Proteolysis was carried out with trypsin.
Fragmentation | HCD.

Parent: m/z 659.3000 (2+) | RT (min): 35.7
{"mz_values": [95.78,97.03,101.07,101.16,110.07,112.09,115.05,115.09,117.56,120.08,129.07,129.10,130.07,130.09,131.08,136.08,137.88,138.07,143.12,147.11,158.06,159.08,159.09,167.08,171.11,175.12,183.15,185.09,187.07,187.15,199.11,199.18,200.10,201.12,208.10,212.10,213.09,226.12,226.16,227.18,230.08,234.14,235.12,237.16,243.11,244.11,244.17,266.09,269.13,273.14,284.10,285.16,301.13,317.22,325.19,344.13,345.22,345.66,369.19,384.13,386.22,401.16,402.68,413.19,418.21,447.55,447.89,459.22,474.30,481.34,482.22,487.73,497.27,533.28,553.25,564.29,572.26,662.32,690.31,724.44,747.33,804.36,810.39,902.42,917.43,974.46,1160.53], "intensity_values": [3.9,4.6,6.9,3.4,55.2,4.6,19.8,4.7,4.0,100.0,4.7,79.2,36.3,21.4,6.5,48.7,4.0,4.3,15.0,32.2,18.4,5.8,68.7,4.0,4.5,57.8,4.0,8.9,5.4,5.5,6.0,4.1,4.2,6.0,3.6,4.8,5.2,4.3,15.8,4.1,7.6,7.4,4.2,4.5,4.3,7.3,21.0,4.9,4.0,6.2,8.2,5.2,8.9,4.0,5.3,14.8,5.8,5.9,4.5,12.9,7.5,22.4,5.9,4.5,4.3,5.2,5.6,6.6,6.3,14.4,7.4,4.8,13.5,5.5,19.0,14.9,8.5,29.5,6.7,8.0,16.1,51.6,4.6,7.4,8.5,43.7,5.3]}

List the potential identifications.
[+43.0058]-NWGLGGHAFC[+57.0215]R (99%)

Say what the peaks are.
- y1, 175.12
- y3, 482.22
- y4, 553.25
- y5, 690.31
- y5^2, 345.66
- y6, 747.33
- y7, 804.36
- y7^2, 402.68
- y8, 917.43
- y8^2, 459.22
- y9, 974.46
- y9^2, 487.73
- y10, 1160.53
- b1, 158.06
- b2, 344.13
- b3, 401.16
- y10-NH3^2, 572.26
- b3-NH3, 384.13
- internal GG, 115.05
- internal GL-CO, 143.12
- internal GL, 171.11
- internal WG, 244.11
- internal GLGG, 285.16
- internal GHAF, 413.19
- H immonium, 110.07
- R-NH3 immonium, 112.09
- F immonium, 120.08
- W immonium, 159.09

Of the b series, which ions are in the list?
b1, b2 and b3.

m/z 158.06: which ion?
The signal at m/z 158.06 is annotated b1: the first residue (N), charge 1+.

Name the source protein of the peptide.
Coagulation factor XII (F12, P00748), residues 257 to 267.